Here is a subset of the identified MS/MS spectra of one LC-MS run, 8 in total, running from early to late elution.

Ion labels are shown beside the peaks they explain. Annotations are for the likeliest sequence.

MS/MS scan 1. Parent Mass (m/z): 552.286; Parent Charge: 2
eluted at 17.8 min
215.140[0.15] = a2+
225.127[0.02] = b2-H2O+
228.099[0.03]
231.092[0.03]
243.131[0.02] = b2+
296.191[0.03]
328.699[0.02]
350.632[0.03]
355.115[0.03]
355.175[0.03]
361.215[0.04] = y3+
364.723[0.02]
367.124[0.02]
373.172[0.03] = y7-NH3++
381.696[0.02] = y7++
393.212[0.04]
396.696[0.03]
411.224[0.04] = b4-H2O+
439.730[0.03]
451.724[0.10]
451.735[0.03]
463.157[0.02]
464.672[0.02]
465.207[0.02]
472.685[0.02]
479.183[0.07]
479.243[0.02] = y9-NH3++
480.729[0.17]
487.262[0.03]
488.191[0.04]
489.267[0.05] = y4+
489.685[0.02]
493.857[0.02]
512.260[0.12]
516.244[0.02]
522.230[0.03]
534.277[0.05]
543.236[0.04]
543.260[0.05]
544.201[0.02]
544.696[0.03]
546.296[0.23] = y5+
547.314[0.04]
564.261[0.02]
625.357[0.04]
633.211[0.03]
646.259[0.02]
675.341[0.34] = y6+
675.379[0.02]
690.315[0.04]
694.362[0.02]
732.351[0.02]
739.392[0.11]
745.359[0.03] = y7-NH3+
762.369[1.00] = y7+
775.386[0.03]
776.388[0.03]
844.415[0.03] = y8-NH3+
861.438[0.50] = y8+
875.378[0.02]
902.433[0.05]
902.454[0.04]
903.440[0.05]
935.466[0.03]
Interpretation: ELVSEGQSVR
ID confidence: 0.99
Elemental formula: C45H78N14O18 | Matched intensity: 57% | Backbone bonds with an ion: 6 of 9 | Measured neutral mass: 1102.557 Da | Order not shown by the fragments: E1-L2, S8-R10

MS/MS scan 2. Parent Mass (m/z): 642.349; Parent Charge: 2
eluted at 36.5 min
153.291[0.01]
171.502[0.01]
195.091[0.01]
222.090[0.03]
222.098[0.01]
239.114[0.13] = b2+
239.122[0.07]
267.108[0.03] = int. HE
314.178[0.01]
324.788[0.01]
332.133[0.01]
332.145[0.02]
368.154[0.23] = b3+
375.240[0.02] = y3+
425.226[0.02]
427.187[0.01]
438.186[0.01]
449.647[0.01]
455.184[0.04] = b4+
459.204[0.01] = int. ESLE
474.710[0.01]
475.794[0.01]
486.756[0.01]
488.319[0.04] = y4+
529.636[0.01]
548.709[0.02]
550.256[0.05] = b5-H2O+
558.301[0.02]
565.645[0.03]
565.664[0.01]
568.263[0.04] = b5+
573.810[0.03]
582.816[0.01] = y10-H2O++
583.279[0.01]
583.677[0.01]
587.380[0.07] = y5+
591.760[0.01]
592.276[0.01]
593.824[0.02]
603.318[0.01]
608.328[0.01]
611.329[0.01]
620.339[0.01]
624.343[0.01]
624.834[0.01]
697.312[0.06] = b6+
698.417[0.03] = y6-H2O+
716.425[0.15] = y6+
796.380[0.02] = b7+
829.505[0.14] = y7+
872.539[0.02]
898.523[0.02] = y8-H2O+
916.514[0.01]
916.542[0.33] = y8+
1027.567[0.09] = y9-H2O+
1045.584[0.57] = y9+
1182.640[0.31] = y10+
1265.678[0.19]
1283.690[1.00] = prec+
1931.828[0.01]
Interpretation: THESLEVLTVR
ID confidence: 0.99
Elemental formula: C55H94N16O19 | Matched intensity: 82% | Backbone bonds with an ion: 8 of 10 | From protein: NLR family pyrin domain containing 8 (NLRP8, E1BL33) | Measured neutral mass: 1282.683 Da | Order not shown by the fragments: T9-R11

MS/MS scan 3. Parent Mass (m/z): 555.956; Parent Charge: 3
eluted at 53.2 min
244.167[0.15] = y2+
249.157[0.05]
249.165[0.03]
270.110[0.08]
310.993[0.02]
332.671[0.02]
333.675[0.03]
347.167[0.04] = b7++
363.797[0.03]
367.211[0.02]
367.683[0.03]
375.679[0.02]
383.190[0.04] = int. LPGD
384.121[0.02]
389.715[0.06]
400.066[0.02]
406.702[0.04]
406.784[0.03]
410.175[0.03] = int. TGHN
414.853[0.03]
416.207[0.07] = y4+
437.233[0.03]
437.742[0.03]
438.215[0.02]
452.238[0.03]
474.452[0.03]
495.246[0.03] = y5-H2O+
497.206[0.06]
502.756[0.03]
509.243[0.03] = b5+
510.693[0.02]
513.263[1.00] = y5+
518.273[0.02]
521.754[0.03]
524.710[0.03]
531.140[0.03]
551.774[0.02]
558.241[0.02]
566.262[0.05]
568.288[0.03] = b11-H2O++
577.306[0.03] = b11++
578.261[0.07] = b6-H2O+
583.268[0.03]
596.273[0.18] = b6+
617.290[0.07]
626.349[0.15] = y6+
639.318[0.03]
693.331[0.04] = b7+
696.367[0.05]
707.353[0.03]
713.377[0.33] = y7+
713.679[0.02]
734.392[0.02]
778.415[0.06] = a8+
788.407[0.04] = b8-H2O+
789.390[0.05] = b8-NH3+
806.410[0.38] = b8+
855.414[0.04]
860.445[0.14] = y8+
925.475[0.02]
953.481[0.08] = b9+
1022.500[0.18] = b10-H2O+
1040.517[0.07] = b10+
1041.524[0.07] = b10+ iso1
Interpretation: VTGHNSPLFSLPGDPK
ID confidence: 0.99
Elemental formula: C75H116N20O23 | Matched intensity: 72% | Backbone bonds with an ion: 9 of 15 | Measured neutral mass: 1664.846 Da | Order not shown by the fragments: V1-N5, G13-D14, P15-K16

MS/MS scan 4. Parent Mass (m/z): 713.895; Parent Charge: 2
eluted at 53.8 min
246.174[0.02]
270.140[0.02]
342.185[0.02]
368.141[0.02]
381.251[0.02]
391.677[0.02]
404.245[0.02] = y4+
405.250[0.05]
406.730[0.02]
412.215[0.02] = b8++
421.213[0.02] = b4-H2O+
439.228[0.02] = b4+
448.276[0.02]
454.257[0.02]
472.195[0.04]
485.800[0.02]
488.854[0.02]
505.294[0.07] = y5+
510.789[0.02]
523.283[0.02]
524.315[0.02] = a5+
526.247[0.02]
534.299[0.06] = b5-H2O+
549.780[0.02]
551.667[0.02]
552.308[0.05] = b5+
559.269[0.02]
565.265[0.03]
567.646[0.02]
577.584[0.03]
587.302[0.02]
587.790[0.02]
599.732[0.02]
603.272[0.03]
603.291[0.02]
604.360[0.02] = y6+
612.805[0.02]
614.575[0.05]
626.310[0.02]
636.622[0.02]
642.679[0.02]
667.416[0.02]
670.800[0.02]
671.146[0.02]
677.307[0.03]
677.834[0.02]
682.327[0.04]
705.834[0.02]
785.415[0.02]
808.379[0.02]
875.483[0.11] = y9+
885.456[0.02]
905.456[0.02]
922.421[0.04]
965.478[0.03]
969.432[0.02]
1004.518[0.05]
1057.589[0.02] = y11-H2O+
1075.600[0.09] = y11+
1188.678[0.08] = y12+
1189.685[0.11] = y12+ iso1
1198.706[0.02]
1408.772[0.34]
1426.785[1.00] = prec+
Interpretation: HTLSIGDVVTGTVK
ID confidence: 0.99
Elemental formula: C62H107N17O21 | Matched intensity: 54% | Backbone bonds with an ion: 7 of 13 | From protein: Protein RRP5 homolog (PDCD11, A7MB10) | Measured neutral mass: 1425.775 Da | Order not shown by the fragments: H1-T2, G6-V8, G11-K14

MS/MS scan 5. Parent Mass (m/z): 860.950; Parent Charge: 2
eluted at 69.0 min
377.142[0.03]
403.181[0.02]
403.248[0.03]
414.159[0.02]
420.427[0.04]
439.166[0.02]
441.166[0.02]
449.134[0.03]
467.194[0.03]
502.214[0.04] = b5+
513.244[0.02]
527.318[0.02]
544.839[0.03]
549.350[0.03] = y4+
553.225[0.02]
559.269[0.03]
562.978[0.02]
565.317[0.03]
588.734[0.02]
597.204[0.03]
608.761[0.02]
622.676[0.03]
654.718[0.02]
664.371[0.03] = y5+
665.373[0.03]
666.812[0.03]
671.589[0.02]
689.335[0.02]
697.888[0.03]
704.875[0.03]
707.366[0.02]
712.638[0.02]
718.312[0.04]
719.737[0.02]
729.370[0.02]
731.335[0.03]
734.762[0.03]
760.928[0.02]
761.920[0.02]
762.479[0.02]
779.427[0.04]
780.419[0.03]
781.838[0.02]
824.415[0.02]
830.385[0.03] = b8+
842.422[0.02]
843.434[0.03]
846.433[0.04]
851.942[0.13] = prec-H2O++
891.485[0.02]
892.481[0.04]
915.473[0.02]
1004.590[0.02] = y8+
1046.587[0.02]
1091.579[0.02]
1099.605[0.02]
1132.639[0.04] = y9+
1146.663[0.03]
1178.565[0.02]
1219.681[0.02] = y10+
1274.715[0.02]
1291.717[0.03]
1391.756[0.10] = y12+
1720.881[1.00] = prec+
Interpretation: EAETASQLLNDFVRK
ID confidence: 0.99
Elemental formula: C74H121N21O26 | Matched intensity: 51% | Backbone bonds with an ion: 7 of 14 | From protein: DNA repair protein RAD50 (RAD50, G3X6W2) | Measured neutral mass: 1719.885 Da | Order not shown by the fragments: E1-E3, T4-A5, L9-N10, F12-K15

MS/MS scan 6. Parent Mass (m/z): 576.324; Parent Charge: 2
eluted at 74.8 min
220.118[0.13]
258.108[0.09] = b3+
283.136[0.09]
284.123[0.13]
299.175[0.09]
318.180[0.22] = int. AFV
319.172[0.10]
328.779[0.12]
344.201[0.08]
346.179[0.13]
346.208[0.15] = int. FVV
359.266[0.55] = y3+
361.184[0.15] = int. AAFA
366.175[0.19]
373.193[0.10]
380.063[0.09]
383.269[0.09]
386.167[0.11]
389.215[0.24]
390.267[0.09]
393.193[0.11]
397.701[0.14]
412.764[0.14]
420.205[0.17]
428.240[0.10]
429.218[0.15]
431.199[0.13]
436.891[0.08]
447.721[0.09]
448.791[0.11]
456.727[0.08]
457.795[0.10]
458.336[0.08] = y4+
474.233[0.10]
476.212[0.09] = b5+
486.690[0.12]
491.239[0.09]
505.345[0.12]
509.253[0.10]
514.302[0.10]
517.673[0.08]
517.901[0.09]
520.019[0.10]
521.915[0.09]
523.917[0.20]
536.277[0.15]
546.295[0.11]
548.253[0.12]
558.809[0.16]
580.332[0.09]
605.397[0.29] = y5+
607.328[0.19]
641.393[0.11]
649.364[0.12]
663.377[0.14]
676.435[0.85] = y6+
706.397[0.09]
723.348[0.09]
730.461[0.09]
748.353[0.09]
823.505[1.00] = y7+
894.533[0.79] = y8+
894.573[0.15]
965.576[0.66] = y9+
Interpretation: GEAAFAFVVLK
ID confidence: 0.99
Elemental formula: C56H86N12O14 | Matched intensity: 45% | Backbone bonds with an ion: 7 of 10 | Measured neutral mass: 1150.633 Da | Order not shown by the fragments: G1-E2, V9-K11

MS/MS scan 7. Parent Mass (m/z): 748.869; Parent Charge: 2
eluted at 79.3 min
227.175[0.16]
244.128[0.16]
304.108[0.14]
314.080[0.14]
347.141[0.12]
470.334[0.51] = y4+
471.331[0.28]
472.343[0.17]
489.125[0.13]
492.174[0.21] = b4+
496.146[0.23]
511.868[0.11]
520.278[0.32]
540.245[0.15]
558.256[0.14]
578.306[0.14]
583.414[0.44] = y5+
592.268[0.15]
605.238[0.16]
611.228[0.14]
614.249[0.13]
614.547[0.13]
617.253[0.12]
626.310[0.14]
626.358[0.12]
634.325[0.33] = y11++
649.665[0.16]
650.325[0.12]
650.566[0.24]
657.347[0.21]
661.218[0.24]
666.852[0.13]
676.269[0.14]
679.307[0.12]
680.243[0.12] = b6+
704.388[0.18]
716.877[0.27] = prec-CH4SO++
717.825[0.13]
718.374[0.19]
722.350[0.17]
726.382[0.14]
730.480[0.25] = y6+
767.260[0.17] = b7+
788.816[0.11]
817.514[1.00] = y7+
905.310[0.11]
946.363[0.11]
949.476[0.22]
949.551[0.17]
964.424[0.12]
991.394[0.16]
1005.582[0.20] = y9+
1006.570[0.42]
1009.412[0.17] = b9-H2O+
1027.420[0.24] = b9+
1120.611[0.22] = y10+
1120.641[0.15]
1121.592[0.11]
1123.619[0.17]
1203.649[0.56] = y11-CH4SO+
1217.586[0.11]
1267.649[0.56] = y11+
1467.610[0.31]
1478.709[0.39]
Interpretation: TQM[+15.9949]DGMSFLPILK
ID confidence: 0.90
Elemental formula: C66H109N15O20S2 | Matched intensity: 39% | Backbone bonds with an ion: 7 of 12 | From protein: N-acetylglucosamine-6-sulfatase (GNS, Q1LZH9) | Measured neutral mass: 1495.723 Da | Order not shown by the fragments: T1-Q2, G5-M6, P10-K13

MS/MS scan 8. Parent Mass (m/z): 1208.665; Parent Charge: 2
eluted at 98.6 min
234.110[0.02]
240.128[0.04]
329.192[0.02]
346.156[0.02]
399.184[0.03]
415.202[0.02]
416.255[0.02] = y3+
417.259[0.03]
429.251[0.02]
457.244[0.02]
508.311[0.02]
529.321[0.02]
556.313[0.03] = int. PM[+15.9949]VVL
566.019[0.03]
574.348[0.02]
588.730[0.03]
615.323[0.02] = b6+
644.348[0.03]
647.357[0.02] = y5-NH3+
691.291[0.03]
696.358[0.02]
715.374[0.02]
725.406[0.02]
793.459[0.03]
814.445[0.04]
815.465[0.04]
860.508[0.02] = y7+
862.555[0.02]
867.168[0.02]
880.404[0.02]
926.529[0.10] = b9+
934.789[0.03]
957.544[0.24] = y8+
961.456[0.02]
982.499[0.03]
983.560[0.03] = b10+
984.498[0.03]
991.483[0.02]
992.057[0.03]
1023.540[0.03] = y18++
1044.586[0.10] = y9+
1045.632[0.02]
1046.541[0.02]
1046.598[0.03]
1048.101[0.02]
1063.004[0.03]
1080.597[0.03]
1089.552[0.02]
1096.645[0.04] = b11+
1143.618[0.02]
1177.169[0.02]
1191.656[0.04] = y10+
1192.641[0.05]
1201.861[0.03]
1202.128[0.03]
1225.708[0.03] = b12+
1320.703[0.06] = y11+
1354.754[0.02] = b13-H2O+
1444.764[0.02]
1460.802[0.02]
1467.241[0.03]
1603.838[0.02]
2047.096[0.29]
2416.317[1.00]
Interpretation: ASVLPM[+15.9949]VVLGLEFSPPVTFQLR
ID confidence: 0.90
Elemental formula: C113H182N26O30S | Matched intensity: 25% | Backbone bonds with an ion: 10 of 21 | From protein: Nucleoplasmin-2 (NPM2, D2DSG3) | Measured neutral mass: 2415.315 Da | Order not shown by the fragments: A1-L4, P5-M6, V7-L9, P16-F19, Q20-R22

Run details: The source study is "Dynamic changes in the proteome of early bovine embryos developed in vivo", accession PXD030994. Organism(s): Bos taurus. The study follows proteome changes across preimplantation development of bovine embryos produced in vivo in superovulated, inseminated donor cows. Pools of embryos at successive stages (8-12 cell, morula, compact morula, blastocyst in these runs) were compared by label-free spectral counting, with pairwise comparisons between consecutive stages. Digestion enzyme: trypsin. Mass spectrometer used: timsTOF Pro.